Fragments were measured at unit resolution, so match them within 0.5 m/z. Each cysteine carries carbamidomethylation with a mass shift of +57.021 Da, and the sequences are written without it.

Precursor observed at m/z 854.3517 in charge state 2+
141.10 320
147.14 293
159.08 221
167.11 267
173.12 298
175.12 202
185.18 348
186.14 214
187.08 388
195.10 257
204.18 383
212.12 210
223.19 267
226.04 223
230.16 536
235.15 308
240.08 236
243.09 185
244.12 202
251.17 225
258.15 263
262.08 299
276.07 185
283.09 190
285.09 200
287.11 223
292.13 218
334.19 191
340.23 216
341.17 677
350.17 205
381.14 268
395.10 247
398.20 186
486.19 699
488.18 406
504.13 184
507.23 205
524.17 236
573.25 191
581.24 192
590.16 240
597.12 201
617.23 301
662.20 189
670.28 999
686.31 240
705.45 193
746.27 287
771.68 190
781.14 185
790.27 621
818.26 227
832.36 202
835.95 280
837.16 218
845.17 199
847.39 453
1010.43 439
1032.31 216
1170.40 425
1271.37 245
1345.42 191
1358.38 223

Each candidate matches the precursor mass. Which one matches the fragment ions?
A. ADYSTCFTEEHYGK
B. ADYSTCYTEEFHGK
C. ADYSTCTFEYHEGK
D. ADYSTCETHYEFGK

It's B: ADYSTCYTEEFHGK.

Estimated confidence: 0.99
Identified fragments: {"y(1)": 147.14, "a(2)": 159.08, "b(2)": 187.08, "y(2)": 204.18, "y(3)": 341.17, "b(3)": 350.17, "y(4)": 488.18, "y(5)": 617.23, "y(6)": 746.27, "parent-H2O^2": 845.17, "y(7)": 847.39, "y(8)": 1010.43, "y(9)": 1170.40, "y(10)": 1271.37}